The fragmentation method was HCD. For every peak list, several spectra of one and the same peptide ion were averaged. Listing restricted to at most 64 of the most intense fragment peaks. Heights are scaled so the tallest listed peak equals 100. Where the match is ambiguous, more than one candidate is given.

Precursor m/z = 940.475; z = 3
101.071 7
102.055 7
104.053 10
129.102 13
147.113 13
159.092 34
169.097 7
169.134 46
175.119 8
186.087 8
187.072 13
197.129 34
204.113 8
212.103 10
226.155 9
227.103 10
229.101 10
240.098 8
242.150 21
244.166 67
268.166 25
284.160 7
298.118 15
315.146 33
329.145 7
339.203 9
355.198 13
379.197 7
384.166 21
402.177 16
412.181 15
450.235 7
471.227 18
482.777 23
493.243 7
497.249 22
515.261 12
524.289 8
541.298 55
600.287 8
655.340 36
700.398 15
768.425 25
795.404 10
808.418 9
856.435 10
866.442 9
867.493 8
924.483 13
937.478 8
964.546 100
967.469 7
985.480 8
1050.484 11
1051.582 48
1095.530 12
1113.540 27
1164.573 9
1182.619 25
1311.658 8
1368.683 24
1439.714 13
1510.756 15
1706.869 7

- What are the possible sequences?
  WQSLPMLEQPVAAGEMSPVINPAEPK
Match probability: 99%

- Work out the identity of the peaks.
  y1 (147.113), y2 (244.166), y5 (541.298), y6 (655.340), y7 (768.425), y8 (867.493), y9 (964.546), y9^2 (482.777), y10 (1051.582), y11 (1182.619), y12 (1311.658), y13 (1368.683), y14 (1439.714), y15 (1510.756), y17 (1706.869), b2 (315.146), b3 (402.177), b4 (515.261), b7 (856.435), b8 (985.480), b9 (1113.540), y1-H2O (129.102), y2-H2O (226.155), y3-H2O (355.198), b2-NH3 (298.118), b3-H2O (384.166), b4-H2O (497.249), b8-H2O (967.469), b9-H2O (1095.530), internal-PA (169.097), internal-PV-CO (169.134), internal-GE (187.072), internal-PV (197.129), internal-NP (212.103), internal-EP (227.103), internal-PM (229.101), internal-VAA (242.150), internal-PVA (268.166), internal-SPV (284.160), internal-AAGE (329.145), internal-PVAA (339.203), internal-NPAE (412.181), internal-PMLE (471.227), imm(Q) (101.071), imm(E) (102.055), imm(M) (104.053), imm(W) (159.092)

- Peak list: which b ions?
  b2, b3, b4, b7, b8 and b9.

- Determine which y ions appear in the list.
  y1, y2, y5, y6, y7, y8, y9, y10, y11, y12, y13, y14, y15 and y17.

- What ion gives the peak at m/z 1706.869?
  m/z 1706.869: y17, the last 17 residues (PVAAGEMSPVINPAEPK), charge 1+.

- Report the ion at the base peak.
  The ion at m/z 964.546 is y9, corresponding to the last 9 residues (PVINPAEPK), charge 1+.